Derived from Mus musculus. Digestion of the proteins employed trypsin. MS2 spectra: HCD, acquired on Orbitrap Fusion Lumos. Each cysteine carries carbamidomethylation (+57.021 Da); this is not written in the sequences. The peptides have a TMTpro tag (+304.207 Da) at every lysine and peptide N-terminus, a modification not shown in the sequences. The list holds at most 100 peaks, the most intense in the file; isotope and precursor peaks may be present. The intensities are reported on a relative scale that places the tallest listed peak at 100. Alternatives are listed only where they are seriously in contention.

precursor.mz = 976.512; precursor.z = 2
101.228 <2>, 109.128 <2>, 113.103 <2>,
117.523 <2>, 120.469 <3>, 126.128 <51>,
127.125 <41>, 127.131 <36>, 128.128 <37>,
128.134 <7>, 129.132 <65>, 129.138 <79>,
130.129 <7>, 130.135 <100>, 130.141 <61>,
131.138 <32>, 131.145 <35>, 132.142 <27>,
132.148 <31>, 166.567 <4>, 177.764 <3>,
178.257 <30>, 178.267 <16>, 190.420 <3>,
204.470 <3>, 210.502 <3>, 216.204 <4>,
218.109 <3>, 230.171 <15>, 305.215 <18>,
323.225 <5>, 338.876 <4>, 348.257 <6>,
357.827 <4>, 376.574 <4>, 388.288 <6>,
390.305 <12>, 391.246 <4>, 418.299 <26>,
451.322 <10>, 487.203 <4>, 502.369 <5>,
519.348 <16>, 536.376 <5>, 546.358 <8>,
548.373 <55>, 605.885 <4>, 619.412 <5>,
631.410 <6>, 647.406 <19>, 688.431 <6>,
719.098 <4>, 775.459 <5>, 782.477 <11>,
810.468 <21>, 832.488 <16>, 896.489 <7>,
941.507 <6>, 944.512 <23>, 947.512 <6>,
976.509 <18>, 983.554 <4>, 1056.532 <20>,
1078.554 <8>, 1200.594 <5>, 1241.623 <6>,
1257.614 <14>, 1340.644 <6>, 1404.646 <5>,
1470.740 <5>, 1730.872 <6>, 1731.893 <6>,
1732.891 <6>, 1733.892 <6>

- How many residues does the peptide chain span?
  Its length is 12 residues.

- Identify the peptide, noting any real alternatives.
  1) LTQYMDGSGM[+15.9949]PK, 99%

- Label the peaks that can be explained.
  126.128 [tag reporter] | 127.125 [tag reporter] | 127.131 [tag reporter] | 128.128 [tag reporter] | 128.134 [tag reporter] | 129.132 [tag reporter] | 129.138 [tag reporter] | 130.129 [tag reporter] | 130.135 [tag reporter] | 130.141 [tag reporter] | 131.138 [tag reporter] | 131.145 [tag reporter] | 132.142 [tag reporter] | 132.148 [tag reporter] | 305.215 [cleaved tag] | 390.305 [a1] | 418.299 [b1] | 451.322 [y1] | 519.348 [b2] | 548.373 [y2] | 619.412 [a3] | 631.410 [y3-CH4SO] | 647.406 [b3] | 688.431 [y4-CH4SO] | 782.477 [a4] | 810.468 [b4] | 832.488 [y6-CH4SO] | 896.489 [y6] | 941.507 [b5] | 944.512 [precursor-CH4SO²⁺] | 947.512 [y7-CH4SO] | 976.509 [precursor²⁺] | 1056.532 [b6] | 1078.554 [y8-CH4SO] | 1200.594 [b8] | 1241.623 [y9-CH4SO] | 1257.614 [b9] | 1340.644 [b10-CH4SO] | 1404.646 [b10]

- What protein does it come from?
  Calcium/calmodulin-dependent protein kinase type II subunit delta (Camk2d, Q6PHZ2), residues 434 to 445.